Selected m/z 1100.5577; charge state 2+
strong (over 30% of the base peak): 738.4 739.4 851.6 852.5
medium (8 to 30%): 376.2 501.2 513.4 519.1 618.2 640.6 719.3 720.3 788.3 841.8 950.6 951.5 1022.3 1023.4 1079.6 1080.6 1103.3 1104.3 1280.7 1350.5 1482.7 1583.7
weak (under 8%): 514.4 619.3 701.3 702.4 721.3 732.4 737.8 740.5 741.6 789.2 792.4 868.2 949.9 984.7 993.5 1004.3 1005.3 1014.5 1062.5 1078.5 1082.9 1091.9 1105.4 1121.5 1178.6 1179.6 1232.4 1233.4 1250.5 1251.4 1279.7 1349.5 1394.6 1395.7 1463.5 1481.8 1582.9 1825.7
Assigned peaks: 376.2 is y1+ +K[TMT6plex] | 513.4 is y2+ +H | 738.4 is y4+ +PQ | 851.6 is y5+ +L | 950.6 is y6+ +V | 1079.6 is y7+ +E | 1178.6 is y8+ +V | 1279.7 is y9+ +T | 640.6 is y9++ | 1394.6 is y10+ +D | 1481.8 is y11+ +S | 1582.9 is y12+ +T | 841.8 is y13++ +V | 519.1 is b4+ | 618.2 is b5+ +V | 719.3 is b6+ +T | 1022.3 is b9+ +SDT | 1121.5 is b10+ +V | 1250.5 is b11+ +E | 1349.5 is b12+ +V | 1062.5 is y7-NH3+ | 732.4 is y11-H2O++ | 501.2 is b4-H2O+ | 701.3 is b6-H2O+ | 788.3 is b7-H2O+ | 1004.3 is b9-H2O+ | 1103.3 is b10-H2O+ | 1232.4 is b11-H2O+ | 514.4 is y2+ iso1 | 619.3 is b5+ iso1 | 789.2 is b7-H2O+ iso1 | 1023.4 is b9+ iso1 | 1233.4 is b11-H2O+ iso1
Top hit: [Acetyl]-METDVTSDTVEVLPQHK[TMT6plex] - 99%
Mods: acetylation on the N-terminus and a TMT 6/10/11-plex tag on K17
Chemical formula: C91[13C]4H155N22[15N]O34S
Theoretical neutral mass: 2199.0932 Da
Mass error: +3.5 ppm
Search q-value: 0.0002
From protein: Acyl-CoA dehydrogenase family member 11 (Acad11, Q80XL6)
Position in protein: 1-17
Observed mass: 2199.101 Da

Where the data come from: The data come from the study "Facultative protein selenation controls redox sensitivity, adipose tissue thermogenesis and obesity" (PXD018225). Origin (species): Mus musculus. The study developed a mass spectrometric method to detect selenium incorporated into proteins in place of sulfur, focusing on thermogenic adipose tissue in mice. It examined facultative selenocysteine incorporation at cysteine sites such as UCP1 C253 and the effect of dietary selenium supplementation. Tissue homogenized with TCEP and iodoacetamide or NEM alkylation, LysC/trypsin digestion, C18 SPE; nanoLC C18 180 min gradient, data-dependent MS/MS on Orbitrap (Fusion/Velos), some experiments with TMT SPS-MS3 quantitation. Proteins were subjected to digestion with trypsin. The instrument was LTQ Orbitrap Velos, and the fragmentation method was CID. Fragment masses are of low resolution, good to about 0.5 m/z.